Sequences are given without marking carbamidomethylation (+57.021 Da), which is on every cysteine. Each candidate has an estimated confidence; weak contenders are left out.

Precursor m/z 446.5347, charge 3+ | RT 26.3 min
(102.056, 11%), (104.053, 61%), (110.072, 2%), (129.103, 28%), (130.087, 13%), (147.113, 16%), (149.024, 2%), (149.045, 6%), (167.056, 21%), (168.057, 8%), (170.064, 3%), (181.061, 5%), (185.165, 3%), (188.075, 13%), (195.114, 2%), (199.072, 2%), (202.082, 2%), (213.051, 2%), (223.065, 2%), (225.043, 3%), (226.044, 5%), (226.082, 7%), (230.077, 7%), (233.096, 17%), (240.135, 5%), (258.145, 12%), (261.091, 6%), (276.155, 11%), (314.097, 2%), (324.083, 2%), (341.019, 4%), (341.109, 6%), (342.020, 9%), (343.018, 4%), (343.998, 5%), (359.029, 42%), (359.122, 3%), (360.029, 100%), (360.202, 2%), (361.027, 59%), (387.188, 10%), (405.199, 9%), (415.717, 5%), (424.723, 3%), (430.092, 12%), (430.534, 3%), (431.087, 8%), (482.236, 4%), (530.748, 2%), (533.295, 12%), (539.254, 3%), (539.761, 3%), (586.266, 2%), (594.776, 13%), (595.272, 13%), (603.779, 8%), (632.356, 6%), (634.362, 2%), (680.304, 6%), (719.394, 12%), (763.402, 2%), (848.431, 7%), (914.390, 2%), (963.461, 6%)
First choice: MENDESVKEEK
Chance of being right: 99%
From protein: Myelin expression factor 2 (Myef2, Q8C854) | Taxon: Mus musculus
Ion assignments: 102.056 (Imm-E); 104.053 (Imm-M); 129.103 (y1-H2O); 130.087 (y1-NH3); 147.113 (y1); 233.096 (a2); 258.145 (y2-H2O); 261.091 (b2); 276.155 (y2); 341.109 (internal-END-H2O); 359.122 (internal-END); 360.202 (y6++); 387.188 (y3-H2O); 405.199 (y3); 415.717 (y7-H2O++); 424.723 (y7++); 482.236 (y8++); 530.748 (y9-NH3++); 533.295 (y4); 539.254 (y9++); 539.761 (y9++ 13C); 594.776 (y10-H2O++); 595.272 (y10-H2O++ 13C); 603.779 (y10++); 632.356 (y5); 719.394 (y6); 848.431 (y7); 963.461 (y8)

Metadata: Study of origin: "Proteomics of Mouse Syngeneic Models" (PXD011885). The origin of the sample is Mus musculus. Conditions of this sample: strain: F9; tumor type: teratocarcinoma; extract: membrane-enriched fraction. The peptides come from proteins digested with trypsin. Instrument used: Q Exactive. Fragmentation used: HCD.